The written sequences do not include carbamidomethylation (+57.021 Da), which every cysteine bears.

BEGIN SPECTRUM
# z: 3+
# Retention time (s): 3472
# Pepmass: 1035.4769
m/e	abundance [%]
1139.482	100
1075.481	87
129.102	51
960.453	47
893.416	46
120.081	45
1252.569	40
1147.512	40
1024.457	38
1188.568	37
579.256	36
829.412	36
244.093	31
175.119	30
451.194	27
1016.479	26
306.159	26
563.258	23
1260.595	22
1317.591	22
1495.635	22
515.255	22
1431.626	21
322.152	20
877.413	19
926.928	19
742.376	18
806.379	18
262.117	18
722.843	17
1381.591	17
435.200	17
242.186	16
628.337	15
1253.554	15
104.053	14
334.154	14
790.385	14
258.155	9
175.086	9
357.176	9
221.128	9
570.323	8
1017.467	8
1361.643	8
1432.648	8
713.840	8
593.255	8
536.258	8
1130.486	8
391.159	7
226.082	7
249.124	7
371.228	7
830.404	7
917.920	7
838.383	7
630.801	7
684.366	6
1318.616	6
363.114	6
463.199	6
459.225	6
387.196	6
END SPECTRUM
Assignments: 104.053 -> immonium M | 120.081 -> immonium F | 175.119 -> y1 | 221.128 -> TF-CO internal | 226.082 -> NE-H2O internal | 242.186 -> b2 | 244.093 -> NE internal | 249.124 -> TF internal | 258.155 -> y2-CH4SO | 262.117 -> FN internal | 322.152 -> y2 | 357.176 -> NEI internal | 363.114 -> CAM internal | 371.228 -> b3 | 387.196 -> y3-CH4SO | 391.159 -> FNE internal | 451.194 -> y3 | 515.255 -> y4-CH4SO | 570.323 -> b5 | 579.256 -> y4 | 628.337 -> y5-CH4SO | 630.801 -> b11++ | 684.366 -> b6 | 722.843 -> b13-H2O++ | 806.379 -> y6 | 829.412 -> y7-CH4SO | 893.416 -> y7 | 917.920 -> b16-H2O++ | 926.928 -> b16++ | 960.453 -> y8-CH4SO | 1016.479 -> b9 | 1024.457 -> y8 | 1075.481 -> y9-CH4SO | 1130.486 -> b10-NH3 | 1139.482 -> y9 | 1147.512 -> b10 | 1188.568 -> y10-CH4SO | 1252.569 -> y10 | 1260.595 -> b11 | 1318.616 -> b23-H2O++ | 1361.643 -> b12 | 1381.591 -> y11 | 1495.635 -> y12
Hits:
- LKEAQNTCAMLTTFNEIDMSNIQEM(ox)R (0.55)
- LKEAQNTCAMLTTFNEIDM(ox)SNIQEMR (0.40)
The fragments leave the site open.
Source protein: Dihydrolipoyllysine-residue succinyltransferase component of 2-oxoglutarate dehydrogenase complex, mitochondrial (DLST, P36957)

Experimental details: The sample was taken from Homo sapiens. Experimental condition: run type: fraction series; material: kidney cortex biopsy, pooled; fraction: gel slice 13. Proteins were subjected to digestion with trypsin. Instrument for these spectra: Q Exactive HF.